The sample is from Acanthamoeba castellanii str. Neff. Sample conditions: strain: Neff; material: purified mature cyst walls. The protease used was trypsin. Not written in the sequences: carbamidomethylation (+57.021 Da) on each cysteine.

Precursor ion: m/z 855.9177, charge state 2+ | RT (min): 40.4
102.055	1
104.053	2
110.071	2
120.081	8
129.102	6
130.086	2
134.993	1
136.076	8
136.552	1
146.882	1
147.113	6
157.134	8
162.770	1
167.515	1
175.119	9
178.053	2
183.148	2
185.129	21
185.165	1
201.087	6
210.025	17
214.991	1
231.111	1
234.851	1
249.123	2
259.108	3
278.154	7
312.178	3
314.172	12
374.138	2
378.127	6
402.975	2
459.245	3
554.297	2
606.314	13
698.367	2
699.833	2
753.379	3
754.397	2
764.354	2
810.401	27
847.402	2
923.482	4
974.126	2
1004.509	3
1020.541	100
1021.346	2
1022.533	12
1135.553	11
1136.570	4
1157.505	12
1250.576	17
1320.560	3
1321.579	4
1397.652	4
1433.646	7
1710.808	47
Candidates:
- IAEFDDPLGFFFHR (99%)
PTMs: none
Chemical formula: C83H111N19O21
Mass error: +0.4 ppm
Share of listed intensity explained: 59%
Bond coverage: 12 of 13
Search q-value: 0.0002
Protein match: Uncharacterized protein (ACA1_207500, L8GZG7)
Protein positions: 98-111
Neutral mass: 1709.821 Da
Order taken from the database: I1-A2
Marked peaks: imm(E) = 102.055, imm(H) = 110.071, imm(F) = 120.081, a_2 = 157.134, y_1 = 175.119, b_2 = 185.129, internal-AE = 201.087, y_2 = 312.178, b_3 = 314.172, internal-FDD = 378.127, y_3 = 459.245, y_4 = 606.314, y_5 = 753.379, y_6 = 810.401, precursor-NH3++ = 847.402, y_7 = 923.482, y_8 = 1020.541, y_9 = 1135.553, y_10 = 1250.576, y_11 = 1397.652